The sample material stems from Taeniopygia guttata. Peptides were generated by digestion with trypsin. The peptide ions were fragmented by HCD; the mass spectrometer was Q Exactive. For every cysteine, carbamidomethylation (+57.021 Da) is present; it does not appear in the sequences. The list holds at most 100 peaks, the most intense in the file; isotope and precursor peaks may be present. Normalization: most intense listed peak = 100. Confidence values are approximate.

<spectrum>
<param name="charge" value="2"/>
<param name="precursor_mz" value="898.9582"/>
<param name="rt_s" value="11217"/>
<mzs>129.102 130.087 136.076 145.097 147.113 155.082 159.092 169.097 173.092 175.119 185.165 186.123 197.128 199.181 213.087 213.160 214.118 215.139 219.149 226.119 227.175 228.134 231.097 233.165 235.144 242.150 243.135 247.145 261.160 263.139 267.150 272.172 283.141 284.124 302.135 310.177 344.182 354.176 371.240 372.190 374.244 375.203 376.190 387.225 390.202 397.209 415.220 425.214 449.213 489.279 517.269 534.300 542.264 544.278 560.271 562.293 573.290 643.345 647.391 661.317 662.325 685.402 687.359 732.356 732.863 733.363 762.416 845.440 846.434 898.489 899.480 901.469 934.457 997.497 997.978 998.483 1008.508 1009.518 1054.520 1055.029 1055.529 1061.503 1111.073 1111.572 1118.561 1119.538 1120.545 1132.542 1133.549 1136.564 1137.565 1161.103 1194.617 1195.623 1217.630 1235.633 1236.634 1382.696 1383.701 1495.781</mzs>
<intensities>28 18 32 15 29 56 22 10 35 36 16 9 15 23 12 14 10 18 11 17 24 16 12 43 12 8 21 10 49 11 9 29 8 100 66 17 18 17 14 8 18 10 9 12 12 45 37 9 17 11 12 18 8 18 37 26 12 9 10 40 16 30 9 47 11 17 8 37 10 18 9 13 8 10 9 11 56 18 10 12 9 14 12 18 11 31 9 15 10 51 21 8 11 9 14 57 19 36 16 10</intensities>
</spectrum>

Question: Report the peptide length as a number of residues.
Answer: Its length is 15 residues.

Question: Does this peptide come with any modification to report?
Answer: No modification to report.

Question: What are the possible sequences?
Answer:
#1 ATELFVQYLATYSYK (very strong)

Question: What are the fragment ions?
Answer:
m/z 129.102: y1-H2O
m/z 130.087: y1-NH3
m/z 136.076: immonium Y
m/z 145.097: a2
m/z 147.113: y1
m/z 155.082: b2-H2O
m/z 173.092: b2
m/z 213.087: int TE-H2O
m/z 215.139: int EL-CO
m/z 219.149: int FV-CO
m/z 228.134: int VQ
m/z 231.097: int TE
m/z 233.165: int LF-CO
m/z 243.135: int EL
m/z 247.145: int FV
m/z 261.160: int LF
m/z 284.124: b3-H2O
m/z 302.135: b3
m/z 310.177: y2
m/z 344.182: int TEL
m/z 372.190: int ELF-H2O
m/z 375.203: int FVQ
m/z 387.225: a4
m/z 390.202: int ELF
m/z 397.209: y3
m/z 415.220: b4
m/z 542.264: y4-H2O
m/z 544.278: b5-H2O
m/z 560.271: y4
m/z 562.293: b5
m/z 643.345: b6-H2O
m/z 661.317: y5
m/z 662.325: y5 iso1
m/z 732.356: y6
m/z 733.363: y6 iso1
m/z 845.440: y7
m/z 1008.508: y8
m/z 1009.518: y8 iso1
m/z 1118.561: y9-H2O
m/z 1119.538: y9-NH3
m/z 1120.545: y9-NH3 iso1
m/z 1136.564: y9
m/z 1137.565: y9 iso1
m/z 1217.630: y10-H2O
m/z 1235.633: y10
m/z 1236.634: y10 iso1
m/z 1382.696: y11
m/z 1383.701: y11 iso1
m/z 1495.781: y12